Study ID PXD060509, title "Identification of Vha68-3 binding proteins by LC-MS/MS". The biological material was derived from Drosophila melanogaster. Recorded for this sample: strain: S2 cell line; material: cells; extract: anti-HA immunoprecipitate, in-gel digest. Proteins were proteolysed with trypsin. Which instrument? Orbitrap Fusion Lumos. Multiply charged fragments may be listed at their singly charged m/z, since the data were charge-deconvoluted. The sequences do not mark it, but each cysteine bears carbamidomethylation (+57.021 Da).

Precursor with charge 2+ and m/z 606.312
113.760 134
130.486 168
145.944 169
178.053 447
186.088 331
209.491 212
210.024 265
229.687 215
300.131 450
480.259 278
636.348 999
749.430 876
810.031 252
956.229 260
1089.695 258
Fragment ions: 480.26 is y4, 636.35 is y6, 749.43 is y7, 186.09 is b2, 300.13 is b3
Proposed peptide: ANNYLGVGFTR
Confidence: near certain, 99%
Modified residues: none | Calculated monoisotopic mass: 1210.6095 Da | Explained intensity: 55% | Protein: IP09589p (Dmel\CG14695, Q9VGV0) | Organism: Drosophila melanogaster | Precursor neutral mass: 1210.609 Da | Residues whose order the peaks leave open: A1-N2, G6-V7, G8-R11